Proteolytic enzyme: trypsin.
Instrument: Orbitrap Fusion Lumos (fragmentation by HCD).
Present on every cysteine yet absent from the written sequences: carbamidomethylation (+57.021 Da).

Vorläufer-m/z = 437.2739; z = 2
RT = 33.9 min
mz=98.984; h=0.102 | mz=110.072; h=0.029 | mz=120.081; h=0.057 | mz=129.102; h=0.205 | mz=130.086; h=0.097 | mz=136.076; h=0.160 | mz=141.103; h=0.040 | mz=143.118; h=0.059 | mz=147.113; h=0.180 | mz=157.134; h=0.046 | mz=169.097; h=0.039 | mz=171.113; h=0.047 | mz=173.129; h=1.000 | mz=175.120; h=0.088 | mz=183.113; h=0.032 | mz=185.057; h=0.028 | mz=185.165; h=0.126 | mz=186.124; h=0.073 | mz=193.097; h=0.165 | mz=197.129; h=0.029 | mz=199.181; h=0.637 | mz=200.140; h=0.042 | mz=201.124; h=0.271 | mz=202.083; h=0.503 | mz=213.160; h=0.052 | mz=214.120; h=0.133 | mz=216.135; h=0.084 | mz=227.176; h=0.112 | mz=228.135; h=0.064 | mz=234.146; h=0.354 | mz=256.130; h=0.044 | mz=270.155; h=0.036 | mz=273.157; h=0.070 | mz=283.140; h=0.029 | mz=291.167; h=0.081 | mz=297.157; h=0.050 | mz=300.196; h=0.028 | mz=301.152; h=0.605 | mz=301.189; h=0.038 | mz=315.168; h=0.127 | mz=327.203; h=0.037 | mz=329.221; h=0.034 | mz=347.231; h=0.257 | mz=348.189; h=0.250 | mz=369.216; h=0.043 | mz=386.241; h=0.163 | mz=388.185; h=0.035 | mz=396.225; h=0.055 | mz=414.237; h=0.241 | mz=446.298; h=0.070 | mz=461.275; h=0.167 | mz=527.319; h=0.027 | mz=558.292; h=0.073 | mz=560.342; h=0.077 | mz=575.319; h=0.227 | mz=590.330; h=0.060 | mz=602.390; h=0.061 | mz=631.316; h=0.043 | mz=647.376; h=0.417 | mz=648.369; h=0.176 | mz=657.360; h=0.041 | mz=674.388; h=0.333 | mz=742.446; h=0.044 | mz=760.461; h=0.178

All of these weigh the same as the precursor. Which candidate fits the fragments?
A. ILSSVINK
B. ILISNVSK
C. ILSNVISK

(C)
Matching the b and y ions to the spectrum gives 5 for A, 5 for B and 9 for C.

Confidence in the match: 99%
Annotation: 199.181: a2, 301.152: int. SNV, 647.376: y6, 234.146: y2, 347.231: y3, 414.237: int. LSNV, 129.102: y1-18, 147.113: y1, 760.461: y7, 315.168: int. LSN, 227.176: b2, 130.086: y1-17, 216.135: y2-18, 560.342: y5, 446.298: y4, 297.157: int. LSN-18, 742.446: y7-18, 327.203: int. NVI, 329.221: y3-18, 283.140: int. SNV-18, 527.319: b5